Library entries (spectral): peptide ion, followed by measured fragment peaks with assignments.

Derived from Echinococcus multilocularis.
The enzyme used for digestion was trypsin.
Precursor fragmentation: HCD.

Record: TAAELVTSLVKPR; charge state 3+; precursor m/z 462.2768
m/z: 100.076, i: 40 / m/z: 101.071, i: 214 / m/z: 102.055, i: 119, ann: imm E / m/z: 110.072, i: 86 / m/z: 115.087, i: 57, ann: int AA-CO /
m/z: 120.081, i: 198 / m/z: 127.087, i: 39 / m/z: 129.066, i: 41 / m/z: 129.102, i: 176 / m/z: 136.076, i: 280 /
m/z: 143.081, i: 88, ann: int AA / m/z: 145.097, i: 999, ann: a2 / m/z: 147.113, i: 45 / m/z: 155.081, i: 64, ann: b2-H2O / m/z: 157.134, i: 56 /
m/z: 173.092, i: 640, ann: b2 / m/z: 173.128, i: 81, ann: int VT-CO / m/z: 175.119, i: 191, ann: y1 / m/z: 183.113, i: 37, ann: int VT-H2O / m/z: 185.165, i: 155, ann: int LV-CO /
m/z: 197.129, i: 66 / m/z: 201.087, i: 396, ann: int AE / m/z: 201.123, i: 244, ann: int VT / m/z: 213.160, i: 59, ann: int LV / m/z: 215.139, i: 194, ann: int EL-CO /
m/z: 217.137, i: 58 / m/z: 225.122, i: 33, ann: int EL-H2O / m/z: 229.118, i: 90 / m/z: 231.095, i: 38 / m/z: 241.082, i: 41 /
m/z: 243.134, i: 131, ann: int EL / m/z: 244.130, i: 73, ann: b3 / m/z: 249.160, i: 84 / m/z: 255.145, i: 36, ann: y2-NH3 / m/z: 259.092, i: 57 /
m/z: 272.124, i: 64, ann: int AAE / m/z: 272.172, i: 153, ann: y2 / m/z: 277.156, i: 44 / m/z: 288.203, i: 55 / m/z: 302.661, i: 40 /
m/z: 314.171, i: 248, ann: int AEL / m/z: 341.017, i: 31 / m/z: 350.230, i: 58, ann: y6++ / m/z: 359.028, i: 173 / m/z: 374.253, i: 37 /
m/z: 383.235, i: 36 / m/z: 400.267, i: 160, ann: y3 / m/z: 400.753, i: 153, ann: y7++ / m/z: 429.089, i: 58 / m/z: 450.287, i: 79, ann: y8++ /
m/z: 456.752, i: 30 / m/z: 499.335, i: 226, ann: y4 / m/z: 506.828, i: 77, ann: y9++ / m/z: 521.319, i: 120 / m/z: 606.870, i: 35, ann: y11++ /
m/z: 612.420, i: 129, ann: y5 / m/z: 636.346, i: 159 / m/z: 679.373, i: 37 / m/z: 699.451, i: 273, ann: y6 / m/z: 749.431, i: 125 /
m/z: 800.499, i: 657, ann: y7 / m/z: 899.567, i: 244, ann: y8 / m/z: 912.493, i: 92 / m/z: 1012.648, i: 79, ann: y9
Confidence: 99%

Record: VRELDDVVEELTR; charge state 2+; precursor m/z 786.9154
m/z: 110.072, i: 258 / m/z: 112.087, i: 124, ann: imm R-NH3 / m/z: 113.071, i: 79 / m/z: 115.087, i: 117 / m/z: 120.081, i: 289 /
m/z: 129.102, i: 294 / m/z: 136.076, i: 313 / m/z: 147.113, i: 137 / m/z: 157.134, i: 153 / m/z: 158.092, i: 218, ann: y1-NH3 /
m/z: 159.092, i: 108 / m/z: 169.134, i: 97 / m/z: 175.119, i: 886, ann: y1 / m/z: 183.113, i: 72 / m/z: 185.129, i: 118 /
m/z: 197.129, i: 160, ann: int LT-H2O / m/z: 199.180, i: 143 / m/z: 201.123, i: 110 / m/z: 214.087, i: 102 / m/z: 215.139, i: 157, ann: int LT /
m/z: 227.103, i: 79 / m/z: 227.175, i: 168 / m/z: 239.150, i: 638, ann: b2-NH3 / m/z: 256.177, i: 191, ann: b2 / m/z: 259.093, i: 101, ann: int EE /
m/z: 259.140, i: 219, ann: y2-NH3 / m/z: 276.168, i: 104, ann: y2 / m/z: 302.660, i: 176 / m/z: 368.193, i: 256, ann: b3-NH3 / m/z: 372.226, i: 107, ann: y3-NH3 /
m/z: 385.219, i: 111, ann: b3 / m/z: 389.251, i: 420, ann: y3 / m/z: 498.307, i: 72, ann: b4 / m/z: 518.293, i: 412, ann: y4 / m/z: 528.270, i: 72, ann: b9++ /
m/z: 613.331, i: 999, ann: b5 / m/z: 647.334, i: 146, ann: y5 / m/z: 656.365, i: 94 / m/z: 728.358, i: 980, ann: b6 / m/z: 737.392, i: 116, ann: y12++ /
m/z: 746.398, i: 188, ann: y6 / m/z: 764.906, i: 146 / m/z: 765.402, i: 163 / m/z: 769.402, i: 115 / m/z: 769.888, i: 74 /
m/z: 777.907, i: 252, ann: parent-H2O++ / m/z: 827.425, i: 248, ann: b7 / m/z: 845.473, i: 987, ann: y7 / m/z: 898.496, i: 73, ann: a8 / m/z: 926.503, i: 222, ann: b8 /
m/z: 927.494, i: 83 / m/z: 941.482, i: 78 / m/z: 943.473, i: 85, ann: y8-NH3 / m/z: 960.499, i: 959, ann: y8 / m/z: 1027.544, i: 71, ann: a9 /
m/z: 1055.534, i: 336, ann: b9 / m/z: 1075.525, i: 372, ann: y9 / m/z: 1156.575, i: 110 / m/z: 1184.575, i: 479, ann: b10 / m/z: 1188.619, i: 259, ann: y10 /
m/z: 1297.651, i: 106, ann: b11 / m/z: 1299.640, i: 95, ann: y11-H2O / m/z: 1317.656, i: 399, ann: y11 / m/z: 1398.700, i: 102, ann: b12
Confidence: 99%

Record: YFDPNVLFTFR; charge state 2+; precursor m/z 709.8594
m/z: 101.071, i: 19 / m/z: 102.055, i: 21 / m/z: 110.071, i: 78 / m/z: 110.391, i: 18 / m/z: 119.049, i: 40 /
m/z: 120.081, i: 375, ann: imm F / m/z: 129.102, i: 48 / m/z: 136.076, i: 999, ann: imm Y / m/z: 147.044, i: 27 / m/z: 147.113, i: 28 /
m/z: 155.081, i: 25 / m/z: 157.133, i: 32 / m/z: 158.093, i: 19, ann: y1-NH3 / m/z: 167.082, i: 24 / m/z: 173.128, i: 23 /
m/z: 175.119, i: 118, ann: y1 / m/z: 184.108, i: 27, ann: int PN-CO / m/z: 185.092, i: 36, ann: int DP-CO / m/z: 185.128, i: 17 / m/z: 186.123, i: 17 /
m/z: 195.076, i: 18 / m/z: 199.180, i: 27 / m/z: 201.123, i: 18 / m/z: 203.065, i: 19 / m/z: 212.103, i: 210, ann: int PN /
m/z: 213.087, i: 27, ann: int DP / m/z: 221.128, i: 23, ann: int FT-CO / m/z: 226.117, i: 41 / m/z: 249.123, i: 18, ann: int FT / m/z: 261.159, i: 17, ann: int LF /
m/z: 263.103, i: 19, ann: int FD / m/z: 266.151, i: 21 / m/z: 274.103, i: 30 / m/z: 283.144, i: 422, ann: a2 / m/z: 283.176, i: 17 /
m/z: 297.191, i: 26 / m/z: 302.630, i: 50 / m/z: 302.674, i: 32 / m/z: 305.161, i: 33, ann: y2-NH3 / m/z: 311.137, i: 63, ann: b2 /
m/z: 311.171, i: 118, ann: int PNV / m/z: 322.186, i: 30, ann: y2 / m/z: 327.130, i: 51, ann: int DPN / m/z: 379.233, i: 29 / m/z: 398.204, i: 23 /
m/z: 423.236, i: 77, ann: y3 / m/z: 424.248, i: 31 / m/z: 426.167, i: 38, ann: b3 / m/z: 497.277, i: 25, ann: y8++ / m/z: 539.277, i: 17 /
m/z: 553.278, i: 29, ann: y4-NH3 / m/z: 570.303, i: 184, ann: y4 / m/z: 683.386, i: 247, ann: y5 / m/z: 741.545, i: 17 / m/z: 782.458, i: 116, ann: y6 /
m/z: 879.466, i: 22, ann: y7-NH3 / m/z: 896.497, i: 100, ann: y7 / m/z: 949.528, i: 17 / m/z: 976.522, i: 32, ann: y8-NH3 / m/z: 993.551, i: 573, ann: y8 /
m/z: 1091.567, i: 22, ann: y9-NH3 / m/z: 1096.558, i: 51 / m/z: 1108.579, i: 107, ann: y9 / m/z: 1255.650, i: 18, ann: y10
Confidence: 99%

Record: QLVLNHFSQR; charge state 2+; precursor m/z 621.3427
m/z: 86.097, i: 672, ann: imm L/I / m/z: 101.071, i: 106, ann: a1 / m/z: 102.055, i: 91 / m/z: 110.072, i: 409, ann: imm H / m/z: 112.087, i: 167, ann: imm R-NH3 /
m/z: 120.081, i: 191, ann: imm F / m/z: 129.102, i: 671 / m/z: 130.086, i: 142 / m/z: 136.076, i: 999 / m/z: 147.113, i: 187 /
m/z: 157.108, i: 99, ann: y1-H2O / m/z: 158.092, i: 99, ann: y1-NH3 / m/z: 166.062, i: 206 / m/z: 175.119, i: 994, ann: y1 / m/z: 196.144, i: 193 /
m/z: 197.128, i: 213 / m/z: 209.140, i: 109 / m/z: 214.154, i: 359, ann: a2 / m/z: 215.139, i: 179 / m/z: 216.554, i: 150 /
m/z: 216.580, i: 140 / m/z: 220.108, i: 128 / m/z: 224.139, i: 213, ann: b2-H2O / m/z: 225.123, i: 95, ann: b2-NH3 / m/z: 226.118, i: 117 /
m/z: 237.135, i: 416 / m/z: 240.134, i: 142 / m/z: 242.150, i: 205, ann: b2 / m/z: 243.134, i: 163 / m/z: 253.093, i: 234 /
m/z: 258.145, i: 92 / m/z: 299.139, i: 296 / m/z: 300.700, i: 645 / m/z: 302.670, i: 89 / m/z: 324.191, i: 100, ann: b3-NH3 /
m/z: 337.672, i: 101, ann: y5++ / m/z: 341.216, i: 155, ann: b3 / m/z: 352.161, i: 205 / m/z: 358.161, i: 273 / m/z: 390.210, i: 156, ann: y3 /
m/z: 399.234, i: 117 / m/z: 443.267, i: 306 / m/z: 488.246, i: 386 / m/z: 500.775, i: 134, ann: y8++ / m/z: 537.279, i: 238, ann: y4 /
m/z: 572.269, i: 93 / m/z: 583.376, i: 110 / m/z: 600.398, i: 177 / m/z: 604.321, i: 116 / m/z: 612.333, i: 186, ann: parent-H2O++ /
m/z: 612.831, i: 597, ann: parent-NH3++ / m/z: 674.335, i: 279, ann: y5 / m/z: 744.458, i: 119 / m/z: 754.446, i: 347 / m/z: 788.381, i: 325, ann: y6 /
m/z: 843.453, i: 108 / m/z: 857.547, i: 110 / m/z: 891.457, i: 672 / m/z: 901.460, i: 345, ann: y7 / m/z: 983.521, i: 104 /
m/z: 986.586, i: 108 / m/z: 1000.534, i: 240, ann: y8 / m/z: 1006.483, i: 149 / m/z: 1067.561, i: 133, ann: b9
Confidence: 99%

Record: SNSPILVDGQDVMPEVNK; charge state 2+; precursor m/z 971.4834
m/z: 147.113, i: 40, ann: y1 / m/z: 157.097, i: 39, ann: int SP-CO / m/z: 183.149, i: 322, ann: int PI-CO / m/z: 185.093, i: 69, ann: int SP / m/z: 185.165, i: 37 /
m/z: 202.082, i: 171, ann: b2 / m/z: 211.144, i: 283, ann: int PI / m/z: 226.119, i: 49 / m/z: 227.103, i: 128, ann: int PE / m/z: 244.130, i: 40, ann: y2-NH3 /
m/z: 261.156, i: 272, ann: y2 / m/z: 271.103, i: 45, ann: b3-H2O / m/z: 272.088, i: 52, ann: b3-NH3 / m/z: 280.164, i: 120, ann: int SPI-H2O / m/z: 289.113, i: 115, ann: b3 /
m/z: 298.176, i: 143, ann: int SPI / m/z: 302.642, i: 192 / m/z: 324.229, i: 234, ann: int PIL / m/z: 326.171, i: 104, ann: int PEV / m/z: 327.130, i: 45 /
m/z: 341.144, i: 47 / m/z: 357.177, i: 35 / m/z: 360.225, i: 162, ann: y3 / m/z: 368.157, i: 45, ann: b4-H2O / m/z: 369.142, i: 66, ann: b4-NH3 /
m/z: 386.167, i: 69, ann: b4 / m/z: 395.302, i: 44 / m/z: 411.260, i: 91, ann: int SPIL / m/z: 423.297, i: 64, ann: int PILV / m/z: 440.213, i: 67, ann: int PEVN /
m/z: 441.201, i: 46 / m/z: 454.229, i: 40 / m/z: 458.226, i: 43 / m/z: 471.258, i: 53, ann: y4-H2O / m/z: 481.242, i: 58, ann: b5-H2O /
m/z: 482.226, i: 78, ann: b5-NH3 / m/z: 489.264, i: 38, ann: y4 / m/z: 499.252, i: 93, ann: b5 / m/z: 510.332, i: 34 / m/z: 515.209, i: 70 /
m/z: 538.327, i: 52 / m/z: 567.314, i: 49 / m/z: 568.307, i: 51, ann: y5-H2O / m/z: 569.294, i: 80, ann: y5-NH3 / m/z: 577.299, i: 43 /
m/z: 584.343, i: 47, ann: a6 / m/z: 586.320, i: 999, ann: y5 / m/z: 586.427, i: 46 / m/z: 594.329, i: 81, ann: b6-H2O / m/z: 595.313, i: 93, ann: b6-NH3 /
m/z: 612.334, i: 82, ann: b6 / m/z: 646.246, i: 54 / m/z: 693.394, i: 43, ann: b7-H2O / m/z: 711.399, i: 46, ann: b7 / m/z: 717.361, i: 238, ann: y6 /
m/z: 816.424, i: 97, ann: y7 / m/z: 838.421, i: 35 / m/z: 931.441, i: 110, ann: y8 / m/z: 1116.525, i: 168, ann: y10 / m/z: 1231.558, i: 317, ann: y11 /
m/z: 1330.632, i: 229, ann: y12 / m/z: 1331.616, i: 55 / m/z: 1443.697, i: 96, ann: y13 / m/z: 1444.732, i: 51
Confidence: 99%

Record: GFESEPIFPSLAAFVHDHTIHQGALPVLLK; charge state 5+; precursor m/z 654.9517
m/z: 229.118, i: 240 / m/z: 244.092, i: 375 / m/z: 245.128, i: 205 / m/z: 260.197, i: 748, ann: y2 / m/z: 277.119, i: 258 /
m/z: 280.165, i: 422, ann: int PSL-H2O / m/z: 298.176, i: 400, ann: int PSL / m/z: 302.652, i: 422 / m/z: 310.213, i: 313, ann: int LPV / m/z: 314.137, i: 264, ann: int SEP /
m/z: 315.167, i: 206 / m/z: 333.192, i: 215 / m/z: 334.139, i: 221, ann: b3 / m/z: 358.212, i: 267, ann: int PIF / m/z: 365.687, i: 284 /
m/z: 369.214, i: 305, ann: int PSLA / m/z: 373.281, i: 300, ann: y3 / m/z: 440.248, i: 217, ann: int PSLAA / m/z: 532.204, i: 324, ann: b5-H2O / m/z: 538.340, i: 493, ann: y10++ /
m/z: 550.213, i: 230, ann: b5 / m/z: 569.401, i: 841, ann: y5 / m/z: 579.272, i: 261 / m/z: 587.318, i: 229, ann: int PSLAAF / m/z: 591.831, i: 213 /
m/z: 592.085, i: 264 / m/z: 647.269, i: 281, ann: b6 / m/z: 666.374, i: 232 / m/z: 672.339, i: 237 / m/z: 678.343, i: 391 /
m/z: 690.056, i: 375 / m/z: 714.358, i: 248 / m/z: 727.411, i: 222, ann: y20+++ / m/z: 727.747, i: 338, ann: y20+++ M+1 / m/z: 730.365, i: 999 /
m/z: 748.371, i: 640 / m/z: 750.386, i: 215 / m/z: 756.422, i: 432, ann: y21+++ / m/z: 760.082, i: 246 / m/z: 760.337, i: 480, ann: b7 /
m/z: 761.354, i: 235 / m/z: 777.405, i: 274 / m/z: 778.387, i: 222, ann: b21+++ / m/z: 788.775, i: 789, ann: y22+++ / m/z: 803.389, i: 223 /
m/z: 806.406, i: 210 / m/z: 810.545, i: 651, ann: y8 / m/z: 839.972, i: 457, ann: y15++ / m/z: 841.922, i: 347 / m/z: 848.436, i: 226 /
m/z: 861.456, i: 590 / m/z: 889.482, i: 262 / m/z: 898.453, i: 349 / m/z: 898.967, i: 502 / m/z: 938.603, i: 254, ann: y9 /
m/z: 960.519, i: 562 / m/z: 963.045, i: 391, ann: y17++ / m/z: 996.523, i: 260 / m/z: 997.027, i: 356 / m/z: 998.566, i: 366, ann: y18++ /
m/z: 1034.072, i: 305, ann: y19++ / m/z: 1075.658, i: 278, ann: y10 / m/z: 1162.475, i: 262 / m/z: 1183.158, i: 258
Confidence: 99%